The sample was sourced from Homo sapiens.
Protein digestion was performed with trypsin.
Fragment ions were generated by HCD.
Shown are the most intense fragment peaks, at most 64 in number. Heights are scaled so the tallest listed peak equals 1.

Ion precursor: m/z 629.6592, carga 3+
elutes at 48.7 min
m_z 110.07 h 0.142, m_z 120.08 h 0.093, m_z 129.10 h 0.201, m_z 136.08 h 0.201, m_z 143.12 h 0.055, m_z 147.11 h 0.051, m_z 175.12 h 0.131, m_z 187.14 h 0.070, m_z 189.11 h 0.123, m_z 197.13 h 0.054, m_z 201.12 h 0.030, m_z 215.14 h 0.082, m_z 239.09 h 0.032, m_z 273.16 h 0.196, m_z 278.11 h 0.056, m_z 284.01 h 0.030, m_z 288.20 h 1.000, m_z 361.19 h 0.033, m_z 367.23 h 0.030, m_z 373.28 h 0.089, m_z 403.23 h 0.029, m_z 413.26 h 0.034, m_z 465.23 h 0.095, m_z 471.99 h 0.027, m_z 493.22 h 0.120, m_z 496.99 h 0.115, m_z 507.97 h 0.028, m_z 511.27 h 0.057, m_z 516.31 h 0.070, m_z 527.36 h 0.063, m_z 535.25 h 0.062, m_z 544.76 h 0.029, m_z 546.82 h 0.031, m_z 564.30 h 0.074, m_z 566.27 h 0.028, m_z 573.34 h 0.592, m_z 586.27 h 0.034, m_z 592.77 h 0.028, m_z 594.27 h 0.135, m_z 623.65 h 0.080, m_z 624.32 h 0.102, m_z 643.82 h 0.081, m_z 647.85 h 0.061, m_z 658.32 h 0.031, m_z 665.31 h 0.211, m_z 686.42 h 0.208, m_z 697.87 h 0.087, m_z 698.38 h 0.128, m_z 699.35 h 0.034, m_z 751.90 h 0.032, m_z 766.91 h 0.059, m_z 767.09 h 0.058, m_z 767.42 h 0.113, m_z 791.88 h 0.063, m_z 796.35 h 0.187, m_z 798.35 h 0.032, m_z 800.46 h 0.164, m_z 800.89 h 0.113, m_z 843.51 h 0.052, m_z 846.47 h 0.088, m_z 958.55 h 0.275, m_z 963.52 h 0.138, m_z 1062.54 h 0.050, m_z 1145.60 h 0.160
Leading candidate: (-17.03)-QIMHTAMKYNLGLDLR [0.99]
Modified residues: cyclisation to pyroglutamate on the N-terminus
Formula: C83H135N23O23S2
Theoretical neutral mass: 1885.9543 Da
Precursor error: +0.8 ppm
Explained intensity: 56%
Bond coverage: 13 of 15
Organism: Homo sapiens
Order taken from the database: Q1-M3
Annotated peaks: 175.12: y1; 288.20: y2; 403.23: y3; 516.31: y4; 573.34: y5; 686.42: y6; 800.46: y7; 963.52: y8; 697.87: y12++; 511.27: y13+++; 493.22: b4; 594.27: b5; 665.31: b6; 796.35: b7; 535.25: b9-H2O++; 592.77: b10-NH3++; 791.88: b14-NH3++; 197.13: a2; 465.23: a4; 623.65: prec-H2O+++; 278.11: int. YN; 110.07: Imm-H; 136.08: Imm-Y